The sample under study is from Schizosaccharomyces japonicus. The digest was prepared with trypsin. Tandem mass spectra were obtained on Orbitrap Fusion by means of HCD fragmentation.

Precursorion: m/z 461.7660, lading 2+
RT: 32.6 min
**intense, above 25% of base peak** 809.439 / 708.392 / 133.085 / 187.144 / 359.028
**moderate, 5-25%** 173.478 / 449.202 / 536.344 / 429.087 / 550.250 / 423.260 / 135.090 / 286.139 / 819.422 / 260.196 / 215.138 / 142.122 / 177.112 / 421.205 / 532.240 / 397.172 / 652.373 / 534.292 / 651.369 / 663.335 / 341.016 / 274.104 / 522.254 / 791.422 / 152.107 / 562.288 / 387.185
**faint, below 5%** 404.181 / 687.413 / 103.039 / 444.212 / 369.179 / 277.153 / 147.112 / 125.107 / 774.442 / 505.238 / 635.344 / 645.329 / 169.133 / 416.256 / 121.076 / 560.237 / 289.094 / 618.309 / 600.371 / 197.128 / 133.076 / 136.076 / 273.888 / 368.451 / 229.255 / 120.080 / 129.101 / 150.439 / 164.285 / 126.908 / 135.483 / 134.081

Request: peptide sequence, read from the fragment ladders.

Precursor record: m/z 461.7660 | charge 2+ | neutral mass 921.517 Da.

Stepping through the y ions from the C-terminus, beginning from water plus a proton (19.018):
y1 147.112: +128.094 = K
y2 260.196: +113.084 = L/I
y3 423.260: +163.064 = Y
y4 536.344: +113.084 = L/I
y5 651.369: +115.025 = D
y6 708.392: +57.023 = G
y7 809.439: +101.047 = T
Last y -> MH+ (whole peptide): 113.09 = L/I

Start at 1.007 (a proton) and follow the b series from the N-terminus:
b2 215.138: +214.131 = possibly L/I + T (order not shown)
b4 387.185: +172.047 = possibly D + G (order not shown)
b6 663.335: +276.150 = possibly L/I + Y (order not shown)
Taking water and the last b ion from MH+ leaves 241.18 = possibly K + L/I (order not shown)

The assignment is LTGDLYIK, and calculation gives its mass as 921.517 Da. Telling L from I takes more than these masses.

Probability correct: 0.99
Labelled peaks:
y_1 147.112
y_2 260.196
y_3 423.260
y_4 536.344
y_5 651.369
y_6 708.392
y_7 809.439
b_2 215.138
b_4 387.185
b_6 663.335
y_1-H2O 129.101
y_7-H2O 791.422
b_2-H2O 197.128
b_4-H2O 369.179
b_6-H2O 645.329
a_2 187.144
TGD internal 274.104
LY internal 277.153
GDL internal 286.139
GDLY internal 449.202
Y immonium 136.076